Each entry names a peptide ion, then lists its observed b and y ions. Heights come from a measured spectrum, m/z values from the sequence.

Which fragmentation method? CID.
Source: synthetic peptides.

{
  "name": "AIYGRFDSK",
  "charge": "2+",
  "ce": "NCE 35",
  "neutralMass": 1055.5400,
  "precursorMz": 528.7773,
  "m_z": [185.13, 234.14, 281.16, 348.19, 349.17, 355.19, 405.21, 436.72, 493.26, 496.24, 561.31, 652.34, 708.38, 709.36, 823.41, 872.43, 910.44, 985.51],
  "I": [2, 45, 1, 1, 1, 1, 1, 22, 4, 1, 1, 1, 1, 8, 100, 21, 4, 1],
  "label": ["b2", "y2", "b5^2", "b3", "y3", "y6^2", "b4", "y7^2", "y8^2", "y4", "b5", "y5", "b6", "y6", "b7", "y7", "b8", "y8"]
}

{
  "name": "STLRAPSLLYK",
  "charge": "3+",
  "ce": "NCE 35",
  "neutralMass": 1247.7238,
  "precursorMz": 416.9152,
  "m_z": [147.11, 189.09, 212.13, 229.64, 265.16, 268.68, 302.17, 310.18, 312.19, 313.68, 357.20, 360.72, 396.24, 423.26, 458.27, 470.28, 474.29, 529.31, 530.83, 536.34, 551.82, 581.35, 623.38, 713.39, 720.43, 791.47, 826.48, 939.56],
  "I": [1, 12, 1, 1, 2, 1, 1, 2, 1, 1, 2, 6, 3, 4, 1, 1, 10, 3, 100, 3, 1, 5, 2, 1, 2, 1, 1, 1],
  "label": ["y1", "b2", "y3^2", "b4^2", "b5^2", "y4^2", "b3", "y2", "y5^2", "b6^2", "b7^2", "y6^2", "y7^2", "y3", "b4", "b9^2", "y8^2", "b5", "y9^2", "y4", "b10^2", "y10^2", "y5", "b7", "y6", "y7", "b8", "b9"]
}

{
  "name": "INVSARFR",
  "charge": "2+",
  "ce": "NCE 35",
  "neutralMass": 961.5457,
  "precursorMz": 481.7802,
  "m_z": [175.12, 228.13, 275.17, 318.68, 321.19, 322.19, 327.20, 368.22, 414.23, 425.24, 485.27, 549.33, 636.36, 641.37, 735.43, 788.44, 849.47],
  "I": [28, 95, 5, 17, 1, 26, 12, 39, 5, 100, 1, 12, 51, 29, 29, 35, 9],
  "label": ["y1", "b2", "y4^2", "y5^2", "b6^2", "y2", "b3", "y6^2", "b4", "y7^2", "b5", "y4", "y5", "b6", "y6", "b7", "y7"]
}

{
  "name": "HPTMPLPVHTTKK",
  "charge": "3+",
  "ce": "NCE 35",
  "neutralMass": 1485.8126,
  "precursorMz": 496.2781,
  "m_z": [147.11, 234.11, 235.12, 239.16, 275.21, 282.63, 307.68, 336.17, 339.18, 357.22, 376.26, 387.70, 405.75, 437.24, 462.29, 467.21, 477.30, 505.77, 510.81, 556.29, 564.26, 576.33, 606.81, 614.36, 626.86, 670.86, 675.38, 677.34, 713.43, 774.40, 810.48, 873.47, 923.57, 1010.52, 1020.62, 1111.57, 1151.66, 1212.62],
  "I": [3, 1, 32, 1, 1, 7, 8, 1, 2, 1, 3, 11, 39, 2, 2, 29, 36, 3, 13, 2, 1, 10, 4, 16, 29, 29, 100, 27, 5, 1, 29, 7, 1, 1, 6, 1, 1, 1],
  "label": ["y1", "b4^2", "b2", "y4^2", "y2", "b5^2", "y5^2", "b3", "b6^2", "y6^2", "y3", "b7^2", "y7^2", "b8^2", "y8^2", "b4", "y4", "b9^2", "y9^2", "b10^2", "b5", "y10^2", "b11^2", "y5", "y11^2", "b12^2", "y12^2", "b6", "y6", "b7", "y7", "b8", "y8", "b9", "y9", "b10", "y10", "b11"]
}